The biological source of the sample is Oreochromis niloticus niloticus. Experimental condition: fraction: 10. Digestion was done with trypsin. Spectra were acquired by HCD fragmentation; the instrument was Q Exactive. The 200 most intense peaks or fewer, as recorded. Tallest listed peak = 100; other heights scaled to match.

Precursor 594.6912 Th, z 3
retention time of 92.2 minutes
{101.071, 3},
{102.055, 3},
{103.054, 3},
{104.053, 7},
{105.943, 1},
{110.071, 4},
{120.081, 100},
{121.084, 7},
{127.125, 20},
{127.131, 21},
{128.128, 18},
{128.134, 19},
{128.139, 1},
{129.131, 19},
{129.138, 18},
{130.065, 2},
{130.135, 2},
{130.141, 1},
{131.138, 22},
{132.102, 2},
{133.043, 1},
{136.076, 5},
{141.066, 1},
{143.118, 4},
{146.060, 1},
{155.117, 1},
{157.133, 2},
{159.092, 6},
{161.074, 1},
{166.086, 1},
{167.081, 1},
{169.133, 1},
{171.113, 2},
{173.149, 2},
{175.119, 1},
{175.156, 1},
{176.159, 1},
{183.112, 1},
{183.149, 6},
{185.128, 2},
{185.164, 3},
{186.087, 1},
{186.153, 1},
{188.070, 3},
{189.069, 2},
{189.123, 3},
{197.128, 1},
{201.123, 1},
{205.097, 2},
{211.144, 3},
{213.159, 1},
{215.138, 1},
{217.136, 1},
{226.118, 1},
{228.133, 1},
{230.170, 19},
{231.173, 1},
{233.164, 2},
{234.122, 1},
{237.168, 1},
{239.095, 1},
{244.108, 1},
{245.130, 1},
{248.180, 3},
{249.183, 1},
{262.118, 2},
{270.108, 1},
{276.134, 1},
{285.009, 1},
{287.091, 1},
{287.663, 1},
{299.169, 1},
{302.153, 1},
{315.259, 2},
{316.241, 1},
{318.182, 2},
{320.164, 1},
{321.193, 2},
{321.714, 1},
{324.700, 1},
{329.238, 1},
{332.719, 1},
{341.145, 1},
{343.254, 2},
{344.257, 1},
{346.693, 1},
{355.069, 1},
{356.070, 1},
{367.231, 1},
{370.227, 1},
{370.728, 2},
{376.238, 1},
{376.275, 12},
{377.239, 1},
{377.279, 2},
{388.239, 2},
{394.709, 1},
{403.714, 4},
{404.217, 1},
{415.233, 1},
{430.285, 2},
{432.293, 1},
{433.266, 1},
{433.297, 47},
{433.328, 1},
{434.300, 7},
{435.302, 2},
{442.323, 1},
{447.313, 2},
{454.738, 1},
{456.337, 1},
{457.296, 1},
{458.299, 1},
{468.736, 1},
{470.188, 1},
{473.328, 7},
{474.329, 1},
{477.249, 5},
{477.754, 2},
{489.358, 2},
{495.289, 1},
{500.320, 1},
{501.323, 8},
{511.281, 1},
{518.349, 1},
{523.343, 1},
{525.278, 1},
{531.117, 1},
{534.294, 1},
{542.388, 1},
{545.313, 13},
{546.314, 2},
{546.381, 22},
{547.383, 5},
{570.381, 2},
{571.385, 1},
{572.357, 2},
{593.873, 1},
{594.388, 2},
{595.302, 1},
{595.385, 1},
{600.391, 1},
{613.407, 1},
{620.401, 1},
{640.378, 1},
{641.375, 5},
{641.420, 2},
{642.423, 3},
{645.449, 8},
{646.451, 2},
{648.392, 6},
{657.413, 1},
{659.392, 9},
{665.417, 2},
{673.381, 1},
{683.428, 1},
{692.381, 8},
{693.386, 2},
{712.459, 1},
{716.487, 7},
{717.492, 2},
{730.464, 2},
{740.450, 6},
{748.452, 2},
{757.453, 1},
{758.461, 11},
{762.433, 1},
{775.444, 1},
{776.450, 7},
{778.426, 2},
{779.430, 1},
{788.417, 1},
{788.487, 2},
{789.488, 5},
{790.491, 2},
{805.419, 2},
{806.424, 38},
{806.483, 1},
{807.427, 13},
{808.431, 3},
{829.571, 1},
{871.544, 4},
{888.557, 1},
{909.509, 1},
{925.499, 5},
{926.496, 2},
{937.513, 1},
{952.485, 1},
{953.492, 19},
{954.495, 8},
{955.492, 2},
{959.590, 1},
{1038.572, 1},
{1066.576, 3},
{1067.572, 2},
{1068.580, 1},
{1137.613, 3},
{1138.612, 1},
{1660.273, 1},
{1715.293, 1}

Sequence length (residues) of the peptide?
12 residues long.

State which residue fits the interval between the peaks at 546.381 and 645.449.
Difference 99.068, in line with valine (V) (residue mass 99.068).

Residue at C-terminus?
The residue is lysine (K).

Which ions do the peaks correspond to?
120.081 (F immonium), 433.297 (y2), 806.424 (b5), 131.138 (reporter), 546.381 (y3), 127.131 (reporter), 127.125 (reporter), 953.492 (b6), 230.170 (intact tag), 128.134 (reporter), 129.131 (reporter), 129.138 (reporter), 128.128 (reporter), 545.313 (b3), 807.427 (b5 M+1), 376.275 (y1), 954.495 (b6 M+1), 692.381 (b4), 645.449 (y4), 434.300 (y2 M+1), 716.487 (y5), 121.084 (F immonium M+1), 547.383 (y3 M+1), 925.499 (a6), 143.118 (internal AV-CO), 1137.613 (b8), 185.164 (internal VL-CO), 808.431 (b5 M+2), 1066.576 (b7), 717.492 (y5 M+1), 343.254 (b1), 171.113 (internal AV), 546.314 (b3 M+1), 130.135 (reporter), 646.451 (y4 M+1), 377.279 (y1 M+1), 185.128 (internal LA), 926.496 (a6 M+1), 430.285 (b2), 693.386 (b4 M+1), 1067.572 (b7 M+1), 778.426 (a5), 315.259 (a1), 157.133 (internal LA-CO), 262.118 (internal FN), 955.492 (b6 M+2), 435.302 (y2 M+2), 1138.612 (b8 M+1), 130.141 (reporter), 128.139 (reporter), 213.159 (internal VL), 779.430 (a5 M+1), 234.122 (internal FN-CO), 1068.580 (b7 M+2), 231.173 (intact tag M+1), 788.417 (b5-H2O), 829.571 (y6), 344.257 (b1 M+1)

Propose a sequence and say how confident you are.
[+229.1629]-LSDFNFLAVLGK[+229.1629]
Confidence: near certain, 99%

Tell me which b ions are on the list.
b1, b2, b3, b4, b5, b6, b7 and b8.

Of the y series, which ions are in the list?
y1, y2, y3, y4, y5 and y6.

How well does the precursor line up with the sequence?
From the calculated m/z, 594.6904, an error of +1.4 ppm follows.